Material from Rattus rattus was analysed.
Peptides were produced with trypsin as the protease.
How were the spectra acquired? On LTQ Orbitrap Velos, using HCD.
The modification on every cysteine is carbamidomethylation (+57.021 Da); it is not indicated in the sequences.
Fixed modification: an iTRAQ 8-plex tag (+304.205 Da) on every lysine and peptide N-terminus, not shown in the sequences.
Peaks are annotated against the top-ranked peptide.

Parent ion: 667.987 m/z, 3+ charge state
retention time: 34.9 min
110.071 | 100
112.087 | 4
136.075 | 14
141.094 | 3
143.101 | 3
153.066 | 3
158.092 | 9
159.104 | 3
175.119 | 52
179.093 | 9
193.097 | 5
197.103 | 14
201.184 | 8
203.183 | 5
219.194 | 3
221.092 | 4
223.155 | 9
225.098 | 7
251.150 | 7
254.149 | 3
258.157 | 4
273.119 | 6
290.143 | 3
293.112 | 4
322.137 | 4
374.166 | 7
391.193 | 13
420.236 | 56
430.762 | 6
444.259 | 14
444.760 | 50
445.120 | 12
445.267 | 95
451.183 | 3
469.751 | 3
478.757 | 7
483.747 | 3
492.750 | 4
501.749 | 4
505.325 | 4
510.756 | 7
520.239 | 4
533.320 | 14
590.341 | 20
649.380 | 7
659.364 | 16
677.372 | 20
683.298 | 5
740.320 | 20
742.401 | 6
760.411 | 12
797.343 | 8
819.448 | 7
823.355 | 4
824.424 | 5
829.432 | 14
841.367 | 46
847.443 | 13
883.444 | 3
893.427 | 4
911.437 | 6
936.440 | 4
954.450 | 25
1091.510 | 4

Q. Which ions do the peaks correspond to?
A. 175.119 = y1, 290.143 = y2, 391.193 = y3, 520.239 = y4, 683.298 = y5, 740.320 = y6, 841.367 = y7, 954.450 = y8, 1091.510 = y9, 420.236 = b1, 533.320 = b2, 590.341 = b3, 677.372 = b4, 824.424 = b5, 911.437 = b6, 158.092 = y1-NH3, 273.119 = y2-NH3, 374.166 = y3-NH3, 823.355 = y7-H2O, 936.440 = y8-H2O, 659.364 = b4-H2O, 760.411 = b5-CH4SO, 847.443 = b6-CH4SO, 893.427 = b6-H2O, 505.325 = a2, 649.380 = a4, 883.444 = a6, 193.097 = internal-GY-CO, 197.103 = internal-SH-CO, 221.092 = internal-GY, 223.155 = internal-HL-CO, 225.098 = internal-SH, 251.150 = internal-HL, 293.112 = internal-YE, 322.137 = internal-TGY, 451.183 = internal-TGYE, 110.071 = immonium H, 112.087 = immonium R-NH3, 136.075 = immonium Y

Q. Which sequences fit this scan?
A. {"DLGSM[+15.9949]SHLTGYETDR": "secure, 99%"}

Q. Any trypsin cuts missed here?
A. It has none.